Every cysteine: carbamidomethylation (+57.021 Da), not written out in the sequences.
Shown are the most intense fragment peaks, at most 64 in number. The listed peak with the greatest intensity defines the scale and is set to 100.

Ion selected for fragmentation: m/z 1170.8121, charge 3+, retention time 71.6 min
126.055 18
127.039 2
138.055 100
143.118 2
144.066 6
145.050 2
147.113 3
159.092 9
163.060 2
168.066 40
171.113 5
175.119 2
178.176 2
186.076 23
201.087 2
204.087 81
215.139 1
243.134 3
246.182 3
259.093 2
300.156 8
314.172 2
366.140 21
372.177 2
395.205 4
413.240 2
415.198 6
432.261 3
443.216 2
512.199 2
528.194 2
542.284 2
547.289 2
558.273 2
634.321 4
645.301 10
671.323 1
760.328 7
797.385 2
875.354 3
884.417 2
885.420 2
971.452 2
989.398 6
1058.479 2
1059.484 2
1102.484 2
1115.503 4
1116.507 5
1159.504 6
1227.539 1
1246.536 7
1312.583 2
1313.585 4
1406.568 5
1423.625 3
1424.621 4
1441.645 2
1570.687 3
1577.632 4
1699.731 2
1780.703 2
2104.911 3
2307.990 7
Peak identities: 175.119 is y1; 395.205 is y3; 558.273 is y4; 645.301 is y5; 760.328 is y6; 875.354 is y7; 989.398 is y8; 1102.484 is y9; 1159.504 is y10; 1246.536 is y11; 1406.568 is y12; 1577.632 is y14; 415.198 is b3; 1116.507 is b10; 138.055 is ox HexNAc fragment; 144.066 is ox HexNAc fragment; 168.066 is ox HexNAc-2H2O; 186.076 is ox HexNAc-H2O; 204.087 is ox HexNAc; 366.140 is ox HexHexNAc; 512.199 is ox HexHexNAcFuc; 528.194 is ox Hex2HexNAc; 2104.911 is Y0; 2307.990 is Y1; 143.118 is int LG-CO; 171.113 is int LG; 159.092 is imm(W)
Likeliest peptide: LDWLGN[+1403.5073]CSGLNDDSYGYR selected as M+2 (fairly high)
Mods: an N-glycan of composition HexNAc3Hex4Fuc1 on N6; Calculated mass: 3507.4029 Da; Protein: Sodium/potassium-transporting ATPase subunit beta-1 (Atp1b1, P14094); Protein positions: 153-170; Measured neutral mass: 3509.414 Da (M+2 peak); Order not fixed by the main ion series: L1-W3, G5-N6, G16-Y17

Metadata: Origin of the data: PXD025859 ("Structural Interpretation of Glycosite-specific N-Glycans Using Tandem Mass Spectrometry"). Sample details: organism: Mus musculus; material: brain; treatment: hexosaminidase. Proteolytic enzyme: trypsin. Instrument: Orbitrap Fusion Lumos; fragmentation: HCD.